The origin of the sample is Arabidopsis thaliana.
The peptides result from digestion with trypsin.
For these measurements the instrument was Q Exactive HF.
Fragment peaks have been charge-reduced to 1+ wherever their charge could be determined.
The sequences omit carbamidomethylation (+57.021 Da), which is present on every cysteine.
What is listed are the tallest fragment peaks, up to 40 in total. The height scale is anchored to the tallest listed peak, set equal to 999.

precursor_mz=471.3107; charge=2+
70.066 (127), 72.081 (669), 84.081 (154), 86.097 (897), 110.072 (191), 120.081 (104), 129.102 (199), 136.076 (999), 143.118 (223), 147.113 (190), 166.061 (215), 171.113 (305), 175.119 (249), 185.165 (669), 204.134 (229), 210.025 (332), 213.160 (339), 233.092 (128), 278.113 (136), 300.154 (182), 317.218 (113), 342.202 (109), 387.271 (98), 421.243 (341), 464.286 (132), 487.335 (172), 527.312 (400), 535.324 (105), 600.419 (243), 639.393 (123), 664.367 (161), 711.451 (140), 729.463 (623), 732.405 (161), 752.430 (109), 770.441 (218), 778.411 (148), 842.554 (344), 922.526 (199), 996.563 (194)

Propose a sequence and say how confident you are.
VLELALKR (strong)

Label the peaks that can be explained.
| m/z | ion |
|---|---|
| 72.08 | immonium V |
| 84.08 | immonium K-NH3 |
| 86.10 | immonium L/I |
| 175.12 | y1 |
| 185.17 | a2 |
| 213.16 | b2 |
| 342.20 | b3 |
| 487.34 | y4 |
| 600.42 | y5 |
| 711.45 | y6-H2O |
| 729.46 | y6 |
| 842.55 | y7 |

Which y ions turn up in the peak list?
y1, y4, y5, y6 and y7.

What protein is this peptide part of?
Chaperonin CPN60, mitochondrial (CPN60, P29197), residues 266 to 273 (shared; other genes: 6).

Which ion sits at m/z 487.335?
The ion at m/z 487.335 is y4, corresponding to the last 4 residues (ALKR), charge 1+.